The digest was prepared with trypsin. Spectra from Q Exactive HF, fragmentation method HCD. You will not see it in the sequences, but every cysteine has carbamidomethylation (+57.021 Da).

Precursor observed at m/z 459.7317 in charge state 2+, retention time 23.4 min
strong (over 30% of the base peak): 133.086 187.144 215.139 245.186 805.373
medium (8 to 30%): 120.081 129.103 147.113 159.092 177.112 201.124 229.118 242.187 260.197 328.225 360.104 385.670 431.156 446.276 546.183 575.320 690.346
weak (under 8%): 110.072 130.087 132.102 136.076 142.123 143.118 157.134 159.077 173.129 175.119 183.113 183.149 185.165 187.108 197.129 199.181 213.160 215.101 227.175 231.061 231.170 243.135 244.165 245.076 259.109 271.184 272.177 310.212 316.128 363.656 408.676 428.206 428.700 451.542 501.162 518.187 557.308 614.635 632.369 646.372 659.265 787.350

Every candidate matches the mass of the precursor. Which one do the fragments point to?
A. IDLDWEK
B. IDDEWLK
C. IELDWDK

Option B: IDDEWLK. Matches among the b and y ions: 4 for A, 8 for B and 3 for C.

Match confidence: confident, 99%
Peaks accounted for: y1-H2O (129.103), y1-NH3 (130.087), y1 (147.113), imm W (159.092), a2 (201.124), b2 (229.118), y2-H2O (242.187), y2 (260.197), int(DDE) (360.104), int(DEW) (431.156), y3 (446.276), int(DDEW) (546.183), y4-H2O (557.308), y4 (575.320), b5 (659.265), y5 (690.346), y6 (805.373)